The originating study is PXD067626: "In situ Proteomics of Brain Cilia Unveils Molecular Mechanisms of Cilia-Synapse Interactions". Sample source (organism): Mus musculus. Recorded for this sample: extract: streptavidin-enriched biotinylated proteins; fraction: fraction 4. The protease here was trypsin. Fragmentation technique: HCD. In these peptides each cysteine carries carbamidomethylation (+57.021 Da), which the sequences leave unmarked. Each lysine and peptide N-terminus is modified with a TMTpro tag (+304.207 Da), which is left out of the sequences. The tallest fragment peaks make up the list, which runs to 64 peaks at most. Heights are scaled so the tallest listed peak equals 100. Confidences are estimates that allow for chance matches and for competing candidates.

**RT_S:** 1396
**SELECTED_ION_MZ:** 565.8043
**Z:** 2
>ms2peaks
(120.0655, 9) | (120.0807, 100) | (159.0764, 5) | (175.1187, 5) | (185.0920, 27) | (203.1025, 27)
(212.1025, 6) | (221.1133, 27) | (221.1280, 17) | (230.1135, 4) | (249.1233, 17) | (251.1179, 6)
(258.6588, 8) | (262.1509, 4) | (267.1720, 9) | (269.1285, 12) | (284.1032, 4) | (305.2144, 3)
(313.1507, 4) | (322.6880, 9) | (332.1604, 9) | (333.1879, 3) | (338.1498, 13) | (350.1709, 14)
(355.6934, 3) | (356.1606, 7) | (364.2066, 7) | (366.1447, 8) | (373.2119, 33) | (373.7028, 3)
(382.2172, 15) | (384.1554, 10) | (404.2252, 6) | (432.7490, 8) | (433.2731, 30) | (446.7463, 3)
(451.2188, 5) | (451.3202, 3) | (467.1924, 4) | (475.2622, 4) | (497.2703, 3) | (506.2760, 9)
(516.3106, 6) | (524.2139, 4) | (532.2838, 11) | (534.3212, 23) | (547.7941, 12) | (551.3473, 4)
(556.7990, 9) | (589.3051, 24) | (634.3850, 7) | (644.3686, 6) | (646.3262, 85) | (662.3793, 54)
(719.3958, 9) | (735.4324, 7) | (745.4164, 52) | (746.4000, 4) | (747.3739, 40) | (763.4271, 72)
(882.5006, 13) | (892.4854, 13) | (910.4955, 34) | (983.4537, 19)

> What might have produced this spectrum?
QTQTFTT
Match confidence: very strong
Other possibilities: nothing close

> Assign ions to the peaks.
ion	m/z
y1	120.07
immonium F	120.08
y2-H2O	203.10
internal TQ-H2O	212.10
y2	221.11
internal TF-CO	221.13
internal TQ	230.11
internal TF	249.12
intact tag	305.21
y3-H2O	350.17
b1	433.27
y4-H2O	451.22
b2-H2O	516.31
b2	534.32
prec-H2O^2	556.80
a3	634.39
b3-H2O	644.37
b3	662.38
a4	735.43
b4-H2O	745.42
b4-NH3	746.40
b4	763.43
a5	882.50
b5-H2O	892.49
b5	910.50

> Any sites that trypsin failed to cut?
No missed sites.

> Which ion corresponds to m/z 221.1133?
Ion: y2. m/z: 221.1133. Corresponds to the last 2 residues (TT), charge 1+.

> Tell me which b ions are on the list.
b1, b2, b3, b4 and b5.

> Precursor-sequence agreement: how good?
0.0 ppm, based on a calculated m/z of 565.8043.